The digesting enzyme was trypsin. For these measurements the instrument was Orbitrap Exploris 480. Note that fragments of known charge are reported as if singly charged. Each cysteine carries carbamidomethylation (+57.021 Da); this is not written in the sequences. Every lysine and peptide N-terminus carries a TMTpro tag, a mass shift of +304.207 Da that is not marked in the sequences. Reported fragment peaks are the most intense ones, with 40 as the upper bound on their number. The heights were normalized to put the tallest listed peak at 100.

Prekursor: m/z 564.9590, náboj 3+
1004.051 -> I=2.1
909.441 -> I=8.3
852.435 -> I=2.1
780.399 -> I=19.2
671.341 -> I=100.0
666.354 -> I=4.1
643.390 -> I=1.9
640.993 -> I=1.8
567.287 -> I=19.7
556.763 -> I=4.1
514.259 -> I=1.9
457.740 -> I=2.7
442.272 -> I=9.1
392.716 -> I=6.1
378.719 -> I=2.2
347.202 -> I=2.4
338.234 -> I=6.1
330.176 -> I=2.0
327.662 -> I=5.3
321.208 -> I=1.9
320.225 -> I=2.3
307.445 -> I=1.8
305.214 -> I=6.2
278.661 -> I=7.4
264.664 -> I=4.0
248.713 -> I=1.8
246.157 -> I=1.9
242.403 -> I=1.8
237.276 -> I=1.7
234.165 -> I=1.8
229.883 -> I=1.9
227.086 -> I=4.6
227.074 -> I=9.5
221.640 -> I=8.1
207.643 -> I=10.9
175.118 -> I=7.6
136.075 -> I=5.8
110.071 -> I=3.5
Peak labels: y1 +R (175.118); y2 +A (246.157); y3 +T (347.202); y5 +GY (567.287); y6 +V (666.354); y7 +N (780.399); y8 +E (909.441); b1 +H (442.272); b1++ (221.640); b2++ +N (278.661); b3 +D (671.341); b4++ +L (392.716); b6++ +EN (514.259); y3-NH3 (330.176); b3-NH3++ (327.662); imm. H (110.071); imm. Y (136.075); tag ion (305.214)
Match: HNDLENVGYTAR
Probability: 99%
Next best: -
Modifications: only the fixed ones | Chemical formula: C66[13C]7H114N20[15N]2O24 | Monoisotopic mass: 1691.8552 Da | Share of listed intensity explained: 77% | Bond coverage: 10 of 11 | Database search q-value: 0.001 | Order taken from the database: G8-Y9